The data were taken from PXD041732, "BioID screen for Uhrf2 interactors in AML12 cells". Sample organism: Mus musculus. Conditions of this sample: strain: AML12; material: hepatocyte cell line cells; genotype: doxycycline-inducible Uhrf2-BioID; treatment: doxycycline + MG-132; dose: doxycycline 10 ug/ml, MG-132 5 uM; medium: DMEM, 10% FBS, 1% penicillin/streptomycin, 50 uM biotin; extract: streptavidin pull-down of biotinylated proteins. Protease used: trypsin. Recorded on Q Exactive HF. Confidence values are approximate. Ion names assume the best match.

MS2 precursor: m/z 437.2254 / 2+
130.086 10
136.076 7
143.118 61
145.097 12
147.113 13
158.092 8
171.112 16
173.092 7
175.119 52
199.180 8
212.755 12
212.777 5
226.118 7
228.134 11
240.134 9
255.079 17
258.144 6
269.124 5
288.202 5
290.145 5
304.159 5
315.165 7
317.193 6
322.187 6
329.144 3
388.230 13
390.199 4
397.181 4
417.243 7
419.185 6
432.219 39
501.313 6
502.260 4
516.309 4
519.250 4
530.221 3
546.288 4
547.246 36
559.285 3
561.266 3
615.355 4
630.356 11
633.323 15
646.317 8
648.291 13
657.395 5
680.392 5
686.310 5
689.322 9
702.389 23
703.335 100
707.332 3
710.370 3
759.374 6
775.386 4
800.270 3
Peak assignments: 175.119: y(1) +R | 304.159: y(2) +E | 432.219: y(4) +GA | 547.246: y(5) +D | 646.317: y(6) +V | 703.335: y(7) +G | 171.112: b(2) +AV | 228.134: b(3) +G | 158.092: y(1)-NH3 | 530.221: y(5)-NH3 | 686.310: y(7)-NH3 | 143.118: a(2) | 329.144: internal GVDG
Putative peptide: AVGVDGAER (99%)
Modifications: none | Molecular formula: C35H60N12O14 | Calculated mass: 872.4352 Da | Mass error: +1.2 ppm | Bonds covered: 6 of 8 | Source protein: PHD finger protein 20-like protein 1 (Phf20l1, Q8CCJ9) | Location: 289-297 | Organism: Mus musculus | Measured neutral mass: 872.436 Da